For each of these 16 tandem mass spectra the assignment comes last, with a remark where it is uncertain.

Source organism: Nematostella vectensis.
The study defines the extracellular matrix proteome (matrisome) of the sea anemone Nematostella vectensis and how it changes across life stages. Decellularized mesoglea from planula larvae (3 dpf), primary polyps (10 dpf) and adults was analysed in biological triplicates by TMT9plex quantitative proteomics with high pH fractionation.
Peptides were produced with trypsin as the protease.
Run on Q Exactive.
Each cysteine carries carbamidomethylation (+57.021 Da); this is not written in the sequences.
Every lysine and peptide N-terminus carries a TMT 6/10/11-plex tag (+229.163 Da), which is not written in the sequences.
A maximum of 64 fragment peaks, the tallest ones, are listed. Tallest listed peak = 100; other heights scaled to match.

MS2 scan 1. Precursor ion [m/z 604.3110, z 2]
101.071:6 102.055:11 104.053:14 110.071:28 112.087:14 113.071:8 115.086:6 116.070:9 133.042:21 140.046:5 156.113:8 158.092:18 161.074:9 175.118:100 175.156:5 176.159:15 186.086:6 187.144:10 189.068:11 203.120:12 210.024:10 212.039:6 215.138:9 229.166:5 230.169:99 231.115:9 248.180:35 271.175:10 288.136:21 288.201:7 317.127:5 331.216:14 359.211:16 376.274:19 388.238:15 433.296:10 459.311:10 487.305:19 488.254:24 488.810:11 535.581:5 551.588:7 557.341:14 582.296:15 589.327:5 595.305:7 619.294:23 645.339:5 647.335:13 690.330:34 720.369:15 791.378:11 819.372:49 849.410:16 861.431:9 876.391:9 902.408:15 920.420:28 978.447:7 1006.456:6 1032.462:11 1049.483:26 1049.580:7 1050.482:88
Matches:
1) EEMAETLR, probability 95%
Error: -3.5 ppm
Observed mass: 1206.607 Da
Assignments:
175.118	y1
288.201	y2
589.327	y5
720.369	y6
849.410	y7
359.211	b1
488.254	b2
619.294	b3
690.330	b4
819.372	b5
920.420	b6
158.092	y1-NH3
271.175	y2-NH3
902.408	b6-H2O
331.216	a1
791.378	a5
595.305	parent-H2O++
102.055	imm(E)
104.053	imm(M)
112.087	imm(R-NH3)
230.169	tag ion

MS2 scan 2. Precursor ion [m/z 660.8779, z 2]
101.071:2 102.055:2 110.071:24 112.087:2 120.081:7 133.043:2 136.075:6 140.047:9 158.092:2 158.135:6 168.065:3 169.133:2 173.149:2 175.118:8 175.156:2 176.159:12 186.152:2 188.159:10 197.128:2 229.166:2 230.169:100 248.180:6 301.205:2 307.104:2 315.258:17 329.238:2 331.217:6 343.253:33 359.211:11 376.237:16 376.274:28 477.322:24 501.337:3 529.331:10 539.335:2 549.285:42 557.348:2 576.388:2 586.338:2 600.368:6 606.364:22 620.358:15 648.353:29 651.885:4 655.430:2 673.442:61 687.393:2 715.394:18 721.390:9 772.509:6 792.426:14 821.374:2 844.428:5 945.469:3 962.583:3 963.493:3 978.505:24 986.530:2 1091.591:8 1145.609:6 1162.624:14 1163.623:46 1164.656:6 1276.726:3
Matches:
1) LWADETK, probability 90%
Error: -5.9 ppm
Observed mass: 1319.741 Da
Assignments:
376.274	y1
477.322	y2
606.364	y3
721.390	y4
792.426	y5
978.505	y6
343.253	b1
529.331	b2
600.368	b3
715.394	b4
844.428	b5
315.258	a1
501.337	a2
102.055	imm(E)
230.169	tag ion

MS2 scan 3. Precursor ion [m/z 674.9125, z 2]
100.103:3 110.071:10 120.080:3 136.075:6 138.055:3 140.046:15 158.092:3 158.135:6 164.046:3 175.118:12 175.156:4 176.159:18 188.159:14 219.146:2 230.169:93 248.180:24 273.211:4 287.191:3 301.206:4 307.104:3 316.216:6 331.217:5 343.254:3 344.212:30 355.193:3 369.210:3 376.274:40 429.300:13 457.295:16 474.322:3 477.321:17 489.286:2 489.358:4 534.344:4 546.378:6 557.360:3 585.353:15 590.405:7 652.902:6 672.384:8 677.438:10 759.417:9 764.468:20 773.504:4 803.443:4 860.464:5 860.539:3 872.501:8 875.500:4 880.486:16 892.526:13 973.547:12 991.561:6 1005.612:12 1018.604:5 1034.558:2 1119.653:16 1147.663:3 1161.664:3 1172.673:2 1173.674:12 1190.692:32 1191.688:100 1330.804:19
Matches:
1) NLQSSLTK, probability 98%
Error: -1.7 ppm
Observed mass: 1347.810 Da
Assignments:
376.274	y1
477.321	y2
590.405	y3
677.438	y4
764.468	y5
892.526	y6
1005.612	y7
344.212	b1
457.295	b2
585.353	b3
672.384	b4
759.417	b5
872.501	b6
973.547	b7
875.500	y6-NH3
316.216	a1
429.300	a2
557.360	a3
230.169	tag ion

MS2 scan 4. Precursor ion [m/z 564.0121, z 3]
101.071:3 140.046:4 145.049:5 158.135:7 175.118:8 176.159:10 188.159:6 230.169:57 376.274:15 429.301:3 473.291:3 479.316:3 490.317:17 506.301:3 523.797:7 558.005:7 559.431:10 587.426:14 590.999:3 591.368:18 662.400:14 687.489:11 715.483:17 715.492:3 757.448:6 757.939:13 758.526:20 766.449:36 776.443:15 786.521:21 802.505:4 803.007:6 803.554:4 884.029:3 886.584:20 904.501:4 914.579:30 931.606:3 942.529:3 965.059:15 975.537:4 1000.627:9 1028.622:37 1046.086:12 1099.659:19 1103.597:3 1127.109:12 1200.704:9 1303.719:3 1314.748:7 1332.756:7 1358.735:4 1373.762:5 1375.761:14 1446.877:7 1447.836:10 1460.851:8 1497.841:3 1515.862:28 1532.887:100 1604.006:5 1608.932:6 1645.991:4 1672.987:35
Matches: unknown
Observed mass: 1689.014 Da

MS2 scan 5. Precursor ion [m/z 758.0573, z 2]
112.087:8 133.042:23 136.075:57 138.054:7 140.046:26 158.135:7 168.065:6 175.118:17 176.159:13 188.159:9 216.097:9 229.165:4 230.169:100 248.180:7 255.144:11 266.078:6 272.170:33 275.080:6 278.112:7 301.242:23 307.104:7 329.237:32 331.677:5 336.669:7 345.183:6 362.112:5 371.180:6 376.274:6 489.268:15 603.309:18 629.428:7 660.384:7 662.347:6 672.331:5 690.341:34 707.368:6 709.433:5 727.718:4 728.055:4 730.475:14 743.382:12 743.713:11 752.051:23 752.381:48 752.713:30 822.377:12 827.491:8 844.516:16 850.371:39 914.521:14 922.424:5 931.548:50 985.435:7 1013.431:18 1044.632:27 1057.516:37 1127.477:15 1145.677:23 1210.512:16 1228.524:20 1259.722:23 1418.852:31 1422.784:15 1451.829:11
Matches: none found
Observed mass: 1514.100 Da

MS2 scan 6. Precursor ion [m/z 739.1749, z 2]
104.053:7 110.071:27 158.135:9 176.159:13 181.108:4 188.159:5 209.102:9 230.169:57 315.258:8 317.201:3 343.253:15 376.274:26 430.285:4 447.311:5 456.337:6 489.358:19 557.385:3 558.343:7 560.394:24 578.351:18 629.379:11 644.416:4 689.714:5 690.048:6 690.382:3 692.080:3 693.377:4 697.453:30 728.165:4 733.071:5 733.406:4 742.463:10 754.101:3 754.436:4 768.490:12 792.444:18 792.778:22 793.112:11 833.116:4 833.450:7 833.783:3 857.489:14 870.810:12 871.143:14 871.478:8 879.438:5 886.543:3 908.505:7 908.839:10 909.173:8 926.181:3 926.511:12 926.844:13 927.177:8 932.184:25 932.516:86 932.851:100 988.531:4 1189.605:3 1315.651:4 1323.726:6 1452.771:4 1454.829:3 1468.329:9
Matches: unidentified
Observed mass: 1476.335 Da

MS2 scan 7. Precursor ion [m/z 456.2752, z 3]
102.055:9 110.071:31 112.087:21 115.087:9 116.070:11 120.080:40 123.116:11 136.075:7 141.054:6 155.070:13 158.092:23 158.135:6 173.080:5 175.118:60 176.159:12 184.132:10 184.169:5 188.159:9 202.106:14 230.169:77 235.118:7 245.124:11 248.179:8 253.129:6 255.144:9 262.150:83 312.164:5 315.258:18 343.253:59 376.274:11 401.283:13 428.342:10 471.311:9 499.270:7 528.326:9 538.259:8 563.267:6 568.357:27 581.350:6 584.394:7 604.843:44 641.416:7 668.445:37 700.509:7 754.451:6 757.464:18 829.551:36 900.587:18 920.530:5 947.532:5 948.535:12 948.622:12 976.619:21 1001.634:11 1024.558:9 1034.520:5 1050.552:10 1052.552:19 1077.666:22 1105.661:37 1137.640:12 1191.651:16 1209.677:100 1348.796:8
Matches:
1) LKEFESR, probability 90%
Error: +1.2 ppm
Observed mass: 1365.804 Da
Assignments:
175.118	y1
262.150	y2
538.259	y4
1024.558	y6
343.253	b1
700.509	b2
829.551	b3
976.619	b4
1105.661	b5
158.092	y1-NH3
245.124	y2-NH3
315.258	a1
948.622	a4
1077.666	a5
102.055	imm(E)
112.087	imm(R-NH3)
120.080	imm(F)
230.169	tag ion

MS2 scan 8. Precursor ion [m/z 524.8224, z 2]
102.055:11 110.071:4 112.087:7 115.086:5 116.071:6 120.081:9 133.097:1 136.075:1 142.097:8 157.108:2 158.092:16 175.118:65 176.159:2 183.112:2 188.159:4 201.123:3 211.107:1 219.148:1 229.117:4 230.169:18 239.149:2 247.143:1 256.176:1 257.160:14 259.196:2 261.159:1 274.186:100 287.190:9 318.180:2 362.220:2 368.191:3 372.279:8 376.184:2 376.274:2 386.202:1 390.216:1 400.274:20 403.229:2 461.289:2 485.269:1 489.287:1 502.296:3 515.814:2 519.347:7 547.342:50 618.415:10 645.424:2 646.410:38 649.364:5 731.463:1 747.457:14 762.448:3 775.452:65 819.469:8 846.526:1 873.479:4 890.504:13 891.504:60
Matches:
1) GLFVEVR, probability 90%
Error: +2.2 ppm
Observed mass: 1047.630 Da
Assignments:
175.118	y1
274.186	y2
403.229	y3
502.296	y4
649.364	y5
762.448	y6
287.190	b1
400.274	b2
547.342	b3
646.410	b4
775.452	b5
157.108	y1-H2O
158.092	y1-NH3
256.176	y2-H2O
257.160	y2-NH3
386.202	y3-NH3
485.269	y4-NH3
259.196	a1
372.279	a2
519.347	a3
618.415	a4
747.457	a5
515.814	parent-H2O++
201.123	internal VE-CO
211.107	internal VE-H2O
219.148	internal FV-CO
229.117	internal VE
247.143	internal FV
261.159	internal LF
376.184	internal FVE
102.055	imm(E)
112.087	imm(R-NH3)
120.081	imm(F)
230.169	tag ion

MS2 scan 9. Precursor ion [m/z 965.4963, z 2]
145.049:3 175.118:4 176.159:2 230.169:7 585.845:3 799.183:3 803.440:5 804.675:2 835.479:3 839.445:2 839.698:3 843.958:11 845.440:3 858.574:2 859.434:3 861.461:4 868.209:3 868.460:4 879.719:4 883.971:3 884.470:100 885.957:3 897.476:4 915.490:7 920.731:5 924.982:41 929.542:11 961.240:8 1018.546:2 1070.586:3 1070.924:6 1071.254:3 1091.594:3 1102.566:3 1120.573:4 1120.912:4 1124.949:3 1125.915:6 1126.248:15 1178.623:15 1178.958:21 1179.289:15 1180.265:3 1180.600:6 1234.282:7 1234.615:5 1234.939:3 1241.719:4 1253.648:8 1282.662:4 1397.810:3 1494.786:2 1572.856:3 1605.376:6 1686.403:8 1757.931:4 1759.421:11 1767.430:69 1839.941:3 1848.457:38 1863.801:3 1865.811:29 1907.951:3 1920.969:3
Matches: unidentified
Observed mass: 1928.978 Da

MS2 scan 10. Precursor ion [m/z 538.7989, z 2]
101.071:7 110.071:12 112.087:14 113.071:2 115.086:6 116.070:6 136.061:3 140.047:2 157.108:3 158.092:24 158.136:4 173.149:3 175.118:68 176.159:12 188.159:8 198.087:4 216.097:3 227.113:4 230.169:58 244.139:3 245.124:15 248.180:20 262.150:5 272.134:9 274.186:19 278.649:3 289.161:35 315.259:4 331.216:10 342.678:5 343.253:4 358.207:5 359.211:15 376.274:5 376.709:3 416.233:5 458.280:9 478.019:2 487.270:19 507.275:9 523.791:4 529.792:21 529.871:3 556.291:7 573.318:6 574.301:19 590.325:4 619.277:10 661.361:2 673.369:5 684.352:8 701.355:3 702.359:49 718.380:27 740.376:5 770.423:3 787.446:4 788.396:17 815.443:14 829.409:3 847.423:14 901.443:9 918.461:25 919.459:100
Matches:
1) EGASQLSR, probability 95%
Error: +0.7 ppm
Observed mass: 1075.583 Da
Assignments:
175.118	y1
262.150	y2
590.325	y5
661.361	y6
718.380	y7
359.211	b1
416.233	b2
487.270	b3
574.301	b4
702.359	b5
815.443	b6
157.108	y1-H2O
158.092	y1-NH3
244.139	y2-H2O
245.124	y2-NH3
358.207	y3-NH3
701.355	y7-NH3
556.291	b4-H2O
684.352	b5-H2O
331.216	a1
787.446	a6
529.792	parent-H2O++
198.087	internal GAS-H2O
216.097	internal GAS
101.071	imm(Q)
112.087	imm(R-NH3)
230.169	tag ion

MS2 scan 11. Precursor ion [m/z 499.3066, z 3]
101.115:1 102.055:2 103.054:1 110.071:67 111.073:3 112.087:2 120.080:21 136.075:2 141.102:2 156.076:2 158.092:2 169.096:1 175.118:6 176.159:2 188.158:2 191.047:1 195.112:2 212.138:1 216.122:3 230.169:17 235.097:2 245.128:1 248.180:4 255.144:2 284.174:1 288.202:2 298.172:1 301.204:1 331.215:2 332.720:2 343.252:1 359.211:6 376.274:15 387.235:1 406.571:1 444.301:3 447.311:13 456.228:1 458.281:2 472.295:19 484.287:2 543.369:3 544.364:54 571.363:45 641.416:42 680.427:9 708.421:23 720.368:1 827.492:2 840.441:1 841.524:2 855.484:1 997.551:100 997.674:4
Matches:
1) ELVHFPPAK, probability 98%
Error: +1.0 ppm
Observed mass: 1494.898 Da
Assignments:
376.274	y1
447.311	y2
544.364	y3
641.416	y4
359.211	b1
472.295	b2
571.363	b3
708.421	b4
855.484	b5
331.215	a1
444.301	a2
543.369	a3
680.427	a4
827.492	a5
141.102	internal PA-CO
169.096	internal PA
195.112	internal PP
245.128	internal FP
102.055	imm(E)
110.071	imm(H)
120.080	imm(F)
230.169	tag ion
111.073	imm(H) M+1

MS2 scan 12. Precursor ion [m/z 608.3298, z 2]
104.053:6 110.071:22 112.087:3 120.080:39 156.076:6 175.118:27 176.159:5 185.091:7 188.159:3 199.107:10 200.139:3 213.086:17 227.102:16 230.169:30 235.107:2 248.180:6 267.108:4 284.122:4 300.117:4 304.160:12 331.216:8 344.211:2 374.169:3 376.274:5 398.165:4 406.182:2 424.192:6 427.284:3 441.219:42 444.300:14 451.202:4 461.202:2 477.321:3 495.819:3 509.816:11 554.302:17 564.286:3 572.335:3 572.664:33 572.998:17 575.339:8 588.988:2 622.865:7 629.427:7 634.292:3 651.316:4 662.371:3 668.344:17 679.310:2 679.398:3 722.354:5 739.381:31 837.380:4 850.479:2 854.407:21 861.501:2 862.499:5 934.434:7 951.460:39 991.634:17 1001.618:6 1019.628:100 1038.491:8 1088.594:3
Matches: unknown
Observed mass: 1214.645 Da

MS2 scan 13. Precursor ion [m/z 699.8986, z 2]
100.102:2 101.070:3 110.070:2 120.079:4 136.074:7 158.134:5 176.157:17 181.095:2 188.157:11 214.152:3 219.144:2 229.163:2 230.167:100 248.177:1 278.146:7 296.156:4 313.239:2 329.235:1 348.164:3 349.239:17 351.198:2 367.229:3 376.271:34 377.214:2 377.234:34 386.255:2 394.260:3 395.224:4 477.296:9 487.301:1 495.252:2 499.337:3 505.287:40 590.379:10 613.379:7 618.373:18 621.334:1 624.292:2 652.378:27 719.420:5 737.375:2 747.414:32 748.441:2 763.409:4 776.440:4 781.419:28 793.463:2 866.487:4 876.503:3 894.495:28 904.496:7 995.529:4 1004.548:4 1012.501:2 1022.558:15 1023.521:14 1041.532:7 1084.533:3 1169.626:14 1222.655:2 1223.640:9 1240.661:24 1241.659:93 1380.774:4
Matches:
1) FQIEFEK, probability 80%
Observed mass: 1397.783 Da
Assignments:
376.271	y1
652.378	y3
781.419	y4
1022.558	y6
377.234	b1
505.287	b2
618.373	b3
747.414	b4
1023.521	b6
487.301	y2-H2O
763.409	y4-H2O
1004.548	y6-H2O
349.239	a1
477.296	a2
590.379	a3
719.420	a4
995.529	a6
101.070	imm(Q)
120.079	imm(F)
230.167	tag ion

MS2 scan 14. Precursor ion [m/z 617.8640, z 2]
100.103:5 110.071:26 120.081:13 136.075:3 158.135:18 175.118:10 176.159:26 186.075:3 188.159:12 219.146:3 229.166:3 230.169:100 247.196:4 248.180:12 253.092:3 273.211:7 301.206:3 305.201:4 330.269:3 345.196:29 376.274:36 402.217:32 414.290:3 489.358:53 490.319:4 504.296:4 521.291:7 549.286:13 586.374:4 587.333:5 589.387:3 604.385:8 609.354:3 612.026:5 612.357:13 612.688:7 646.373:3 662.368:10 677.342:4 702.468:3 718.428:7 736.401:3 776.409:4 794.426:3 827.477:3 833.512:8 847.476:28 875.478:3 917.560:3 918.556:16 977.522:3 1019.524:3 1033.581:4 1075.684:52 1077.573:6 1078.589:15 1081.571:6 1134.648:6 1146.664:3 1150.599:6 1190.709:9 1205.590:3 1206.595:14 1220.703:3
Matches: no reliable match
Observed mass: 1233.713 Da

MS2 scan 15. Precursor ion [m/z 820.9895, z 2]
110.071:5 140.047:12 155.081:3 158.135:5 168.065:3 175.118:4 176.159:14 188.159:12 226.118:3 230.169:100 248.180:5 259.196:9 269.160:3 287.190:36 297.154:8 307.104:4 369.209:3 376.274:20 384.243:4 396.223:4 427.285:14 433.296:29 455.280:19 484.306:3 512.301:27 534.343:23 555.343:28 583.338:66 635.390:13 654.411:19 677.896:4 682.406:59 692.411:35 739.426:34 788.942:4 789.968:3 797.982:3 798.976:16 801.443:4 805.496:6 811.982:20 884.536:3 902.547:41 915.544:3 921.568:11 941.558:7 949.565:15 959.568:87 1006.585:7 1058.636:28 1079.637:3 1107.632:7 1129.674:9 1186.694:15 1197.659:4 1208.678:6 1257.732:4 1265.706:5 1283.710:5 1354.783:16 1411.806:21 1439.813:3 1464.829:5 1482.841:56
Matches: no confident match
Observed mass: 1639.964 Da

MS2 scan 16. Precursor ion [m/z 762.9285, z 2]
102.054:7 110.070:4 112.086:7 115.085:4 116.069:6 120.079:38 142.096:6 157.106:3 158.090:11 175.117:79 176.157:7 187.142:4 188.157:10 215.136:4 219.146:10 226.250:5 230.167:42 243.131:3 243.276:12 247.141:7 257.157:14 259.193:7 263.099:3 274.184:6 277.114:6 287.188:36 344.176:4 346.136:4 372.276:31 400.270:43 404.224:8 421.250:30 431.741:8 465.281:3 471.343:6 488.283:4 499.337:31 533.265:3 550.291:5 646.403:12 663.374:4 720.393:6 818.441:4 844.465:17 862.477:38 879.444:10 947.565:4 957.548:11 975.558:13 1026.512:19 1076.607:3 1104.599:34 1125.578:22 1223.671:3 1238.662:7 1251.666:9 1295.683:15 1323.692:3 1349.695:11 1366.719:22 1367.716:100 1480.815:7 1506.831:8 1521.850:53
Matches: none found
Observed mass: 1523.842 Da